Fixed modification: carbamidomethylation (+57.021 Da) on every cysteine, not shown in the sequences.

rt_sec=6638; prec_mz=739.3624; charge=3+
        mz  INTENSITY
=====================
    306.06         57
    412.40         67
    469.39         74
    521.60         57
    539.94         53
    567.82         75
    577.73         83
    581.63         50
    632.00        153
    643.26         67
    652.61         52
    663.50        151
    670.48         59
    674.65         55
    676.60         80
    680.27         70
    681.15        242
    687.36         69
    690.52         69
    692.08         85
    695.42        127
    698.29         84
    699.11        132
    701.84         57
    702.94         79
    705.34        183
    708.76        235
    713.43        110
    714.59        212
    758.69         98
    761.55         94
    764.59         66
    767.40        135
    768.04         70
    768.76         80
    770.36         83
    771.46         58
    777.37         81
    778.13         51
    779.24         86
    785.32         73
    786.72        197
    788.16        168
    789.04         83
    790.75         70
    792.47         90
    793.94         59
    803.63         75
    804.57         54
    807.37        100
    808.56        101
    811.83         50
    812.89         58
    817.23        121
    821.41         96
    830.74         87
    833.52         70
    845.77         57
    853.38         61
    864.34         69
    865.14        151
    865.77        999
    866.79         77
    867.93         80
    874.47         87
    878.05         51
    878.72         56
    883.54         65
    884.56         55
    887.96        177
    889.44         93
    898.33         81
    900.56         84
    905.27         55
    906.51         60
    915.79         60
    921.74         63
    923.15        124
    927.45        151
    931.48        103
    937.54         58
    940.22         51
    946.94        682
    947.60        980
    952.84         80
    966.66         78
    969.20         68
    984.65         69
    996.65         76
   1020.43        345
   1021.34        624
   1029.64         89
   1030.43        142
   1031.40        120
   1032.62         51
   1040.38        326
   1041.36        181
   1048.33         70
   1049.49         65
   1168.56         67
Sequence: DRYIDTYLKPYPGFYFTG (0.99)
Mods: none | Cleavages seen: 8 of 17 | Measured neutral mass: 2215.065 Da | Order not shown by the fragments: D1-D5, T6-Y7, P10-Y11, P12-F14, T17-G18
Marked peaks: y7 788.16 | y9 +PY 1048.33 | y13^2+ 777.37 | b7 927.45 | b8 +L 1040.38 | b9 +K 1168.56 | b14^2+ 865.77 | b15^2+ +Y 946.94 | b16^2+ +F 1020.43 | y3-18 306.06 | y7-18 770.36 | b17^3+ or b11^2+ 714.59 | y7 isotope 789.04 | b8 isotope 1041.36

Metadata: The sample derives from Schizosaccharomyces pombe OY26. The sample: strain: oy26; material: whole cell lysate; extract: in-gel digest with AspN. Protease used: Asp-N. Peptides were fragmented with CID and the spectra were recorded on LTQ Orbitrap Elite. Fragment tolerance: 0.5 m/z.